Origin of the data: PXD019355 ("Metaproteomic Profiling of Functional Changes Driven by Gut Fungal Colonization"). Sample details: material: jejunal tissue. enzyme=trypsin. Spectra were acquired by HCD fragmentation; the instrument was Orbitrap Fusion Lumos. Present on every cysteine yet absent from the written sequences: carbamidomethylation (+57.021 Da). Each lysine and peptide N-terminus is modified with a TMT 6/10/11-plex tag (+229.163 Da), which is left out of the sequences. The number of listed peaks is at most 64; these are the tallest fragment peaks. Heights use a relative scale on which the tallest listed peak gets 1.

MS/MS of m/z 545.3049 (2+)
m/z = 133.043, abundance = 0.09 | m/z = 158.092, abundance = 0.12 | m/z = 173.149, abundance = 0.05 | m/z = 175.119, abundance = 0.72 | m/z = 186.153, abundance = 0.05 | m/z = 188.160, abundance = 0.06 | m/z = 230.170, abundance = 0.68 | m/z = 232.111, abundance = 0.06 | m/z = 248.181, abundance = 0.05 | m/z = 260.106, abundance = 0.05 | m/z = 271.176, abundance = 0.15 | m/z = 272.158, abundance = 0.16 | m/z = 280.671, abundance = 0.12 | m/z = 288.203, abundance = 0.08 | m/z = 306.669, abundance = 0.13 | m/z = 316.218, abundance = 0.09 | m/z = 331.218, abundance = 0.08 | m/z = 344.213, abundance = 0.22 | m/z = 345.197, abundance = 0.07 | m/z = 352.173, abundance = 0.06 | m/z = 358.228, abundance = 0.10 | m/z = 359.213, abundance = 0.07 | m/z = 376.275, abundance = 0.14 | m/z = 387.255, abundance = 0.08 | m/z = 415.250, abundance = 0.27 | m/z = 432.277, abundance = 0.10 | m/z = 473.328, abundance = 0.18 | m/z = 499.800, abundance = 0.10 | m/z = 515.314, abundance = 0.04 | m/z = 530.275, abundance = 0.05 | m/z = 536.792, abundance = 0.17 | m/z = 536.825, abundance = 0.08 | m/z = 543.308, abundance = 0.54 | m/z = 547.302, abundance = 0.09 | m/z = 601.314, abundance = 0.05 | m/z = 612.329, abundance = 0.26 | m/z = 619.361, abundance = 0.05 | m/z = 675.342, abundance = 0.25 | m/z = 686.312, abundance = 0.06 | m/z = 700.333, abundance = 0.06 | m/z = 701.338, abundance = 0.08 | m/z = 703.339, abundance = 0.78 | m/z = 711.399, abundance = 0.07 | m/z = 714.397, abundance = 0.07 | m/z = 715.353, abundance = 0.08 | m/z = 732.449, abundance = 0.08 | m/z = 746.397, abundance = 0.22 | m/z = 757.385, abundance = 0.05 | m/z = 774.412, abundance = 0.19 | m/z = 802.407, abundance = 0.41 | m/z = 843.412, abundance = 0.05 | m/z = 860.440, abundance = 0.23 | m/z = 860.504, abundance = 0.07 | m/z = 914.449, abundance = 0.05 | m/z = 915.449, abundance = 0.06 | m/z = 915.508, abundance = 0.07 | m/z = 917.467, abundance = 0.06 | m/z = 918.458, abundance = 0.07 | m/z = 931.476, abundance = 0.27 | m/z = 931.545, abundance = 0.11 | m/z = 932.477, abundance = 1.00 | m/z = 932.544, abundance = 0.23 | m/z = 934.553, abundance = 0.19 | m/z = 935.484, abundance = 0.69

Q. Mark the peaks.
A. {"175.119": "y1", "288.203": "y2", "547.302": "y4", "746.397": "y6", "344.213": "b1", "415.250": "b2", "543.308": "b3", "703.339": "b4", "802.407": "b5", "158.092": "y1-NH3", "271.176": "y2-NH3", "530.275": "y4-NH3", "686.312": "b4-NH3", "316.218": "a1", "387.255": "a2", "515.314": "a3", "675.342": "a4", "774.412": "a5", "536.792": "precursor-NH3 2+", "133.043": "immonium C(cam)", "230.170": "cleaved tag"}

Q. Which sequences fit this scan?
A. NAQCVLR
Estimated confidence: very high, 99%
Close rivals: none

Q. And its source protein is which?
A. Keratin, type I cytoskeletal 20 (Krt20, Q9D312), residues 145 to 151.